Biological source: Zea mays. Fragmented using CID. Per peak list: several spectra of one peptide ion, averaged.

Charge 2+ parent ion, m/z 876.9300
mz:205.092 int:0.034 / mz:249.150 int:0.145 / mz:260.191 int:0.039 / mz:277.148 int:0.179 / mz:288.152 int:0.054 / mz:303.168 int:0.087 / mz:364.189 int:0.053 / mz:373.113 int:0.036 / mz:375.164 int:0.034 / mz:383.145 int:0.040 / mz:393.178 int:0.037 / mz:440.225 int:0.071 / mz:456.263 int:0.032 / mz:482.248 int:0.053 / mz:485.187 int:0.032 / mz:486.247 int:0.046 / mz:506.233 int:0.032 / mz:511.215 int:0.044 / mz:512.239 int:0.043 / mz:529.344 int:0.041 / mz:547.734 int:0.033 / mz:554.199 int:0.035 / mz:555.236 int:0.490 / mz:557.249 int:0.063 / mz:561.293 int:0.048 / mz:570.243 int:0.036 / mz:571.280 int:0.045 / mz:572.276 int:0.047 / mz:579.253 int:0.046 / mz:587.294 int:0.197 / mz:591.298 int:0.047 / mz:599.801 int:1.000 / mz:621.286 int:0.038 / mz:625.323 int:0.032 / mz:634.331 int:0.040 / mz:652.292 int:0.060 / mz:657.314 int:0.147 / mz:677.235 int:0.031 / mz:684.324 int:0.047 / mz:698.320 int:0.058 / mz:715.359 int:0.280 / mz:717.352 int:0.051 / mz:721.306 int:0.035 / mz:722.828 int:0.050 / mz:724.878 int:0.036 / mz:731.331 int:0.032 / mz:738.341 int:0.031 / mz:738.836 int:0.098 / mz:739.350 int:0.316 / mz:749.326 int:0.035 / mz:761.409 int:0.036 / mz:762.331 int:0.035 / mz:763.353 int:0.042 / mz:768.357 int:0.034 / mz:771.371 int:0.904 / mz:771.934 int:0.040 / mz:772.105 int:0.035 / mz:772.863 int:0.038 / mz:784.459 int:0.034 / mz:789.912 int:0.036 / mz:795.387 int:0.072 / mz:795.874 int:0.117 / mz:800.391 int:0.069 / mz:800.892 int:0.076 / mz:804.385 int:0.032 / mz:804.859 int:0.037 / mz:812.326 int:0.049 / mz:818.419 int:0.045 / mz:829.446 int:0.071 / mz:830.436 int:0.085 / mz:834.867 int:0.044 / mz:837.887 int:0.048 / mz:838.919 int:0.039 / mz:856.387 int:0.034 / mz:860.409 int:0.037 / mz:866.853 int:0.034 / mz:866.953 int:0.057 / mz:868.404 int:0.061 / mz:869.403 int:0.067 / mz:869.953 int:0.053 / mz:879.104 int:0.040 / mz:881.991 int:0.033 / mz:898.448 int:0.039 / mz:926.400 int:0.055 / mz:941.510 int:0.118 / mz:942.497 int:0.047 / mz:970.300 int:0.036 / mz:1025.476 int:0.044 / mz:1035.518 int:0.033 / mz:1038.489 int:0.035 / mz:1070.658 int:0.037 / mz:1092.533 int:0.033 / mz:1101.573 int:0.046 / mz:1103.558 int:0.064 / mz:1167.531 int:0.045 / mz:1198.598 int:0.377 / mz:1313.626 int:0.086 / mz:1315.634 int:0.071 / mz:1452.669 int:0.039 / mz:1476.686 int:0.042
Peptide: YLYDPC(cam)LLQFHQR (99%)
PTMs: carbamidomethylation on C6 | Matched intensity: 46% | Cleavages seen: 10 of 12 | Order not fixed by the main ion series: Q12-R13
Assigned peaks: {"249.15": "a2", "277.15": "b2", "303.17": "y2", "373.11": "internal DPC(cam)", "440.23": "b3", "555.24": "b4", "587.29": "y4", "591.30": "y9-NH3²⁺", "599.80": "y9²⁺", "652.29": "b5", "657.31": "y10²⁺", "698.32": "y5-NH3", "715.36": "y5", "717.35": "b11-NH3²⁺", "738.84": "y11²⁺", "795.39": "y12²⁺", "812.33": "b6", "868.40": "precursor-NH3²⁺", "941.51": "y7", "1038.49": "b8", "1101.57": "y8", "1198.60": "y9", "1313.63": "b10", "1476.69": "y11"}